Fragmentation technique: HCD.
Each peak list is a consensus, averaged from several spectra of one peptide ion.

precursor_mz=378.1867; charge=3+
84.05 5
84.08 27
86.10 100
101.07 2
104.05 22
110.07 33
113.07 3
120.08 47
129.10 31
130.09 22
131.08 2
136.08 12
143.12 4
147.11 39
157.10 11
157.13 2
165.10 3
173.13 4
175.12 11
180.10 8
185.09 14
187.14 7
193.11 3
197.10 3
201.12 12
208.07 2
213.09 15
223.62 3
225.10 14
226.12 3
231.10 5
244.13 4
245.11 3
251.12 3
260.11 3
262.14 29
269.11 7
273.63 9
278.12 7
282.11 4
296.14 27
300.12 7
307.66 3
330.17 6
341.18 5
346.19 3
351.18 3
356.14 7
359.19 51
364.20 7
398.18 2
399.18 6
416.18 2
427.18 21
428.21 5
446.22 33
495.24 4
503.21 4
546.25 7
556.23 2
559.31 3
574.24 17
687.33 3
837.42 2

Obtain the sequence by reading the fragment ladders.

The 3+ precursor ion, m/z 378.1867, has neutral mass 1131.538 Da.

y series read C-terminus first; origin at water plus a proton (19.018):
y1 147.11: +128.09 = K
y2 262.14: +115.03 = D
y3 359.19: +97.05 = P
y4 446.22: +87.03 = S
y5 559.31: +113.09 = L/I
y7 837.42: +278.11 = a mass that would fit D + Y, or F + M
Spacing between the final y ion and MH+: 295.13 = a gap of unknown composition

Beginning at a proton (1.007), read the b ions from the N-terminus:
b 296.14: +295.13 = a gap of unknown composition
b 427.18: +131.04 = M
b 574.24: +147.06 = F
b 687.33: +113.09 = L/I

Combined: [295.13 Da]MFLSPDK. These steps give only the mass of each gap. I and L are not distinguished.

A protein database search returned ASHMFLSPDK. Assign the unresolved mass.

295.13 = ASH (calculated 295.128)
Whole peptide: calculated 1131.538 Da, measured 1131.538.

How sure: high
Peak identities: 86.10 imm L/I, 359.19 y3, 120.08 imm F, 147.11 y1, 110.07 imm H, 446.22 y4, 129.10 y1-H2O, 262.14 y2, 84.08 imm K-NH3, 296.14 b3, 104.05 imm M, 130.09 y1-NH3, 427.18 b4, 574.24 b5, 213.09 int PD, 185.09 int SP, 225.10 int SH, 201.12 int LS, 157.10 int SP-CO, 180.10 y3++, 546.25 a5, 356.14 int SHM, 278.12 b3-H2O, 300.12 int SPD, 269.11 int HM, 399.18 a4, 341.18 y3-H2O, 428.21 y4-H2O, 244.13 y2-H2O, 173.13 int LS-CO, 282.11 int SPD-H2O, 503.21 int SHMF, 687.33 b6, 559.31 y5, 245.11 y2-NH3, 197.10 int SH-CO, 223.62 y4++, 837.42 y7, 416.18 int HMF, 131.08 a2, 556.23 b5-H2O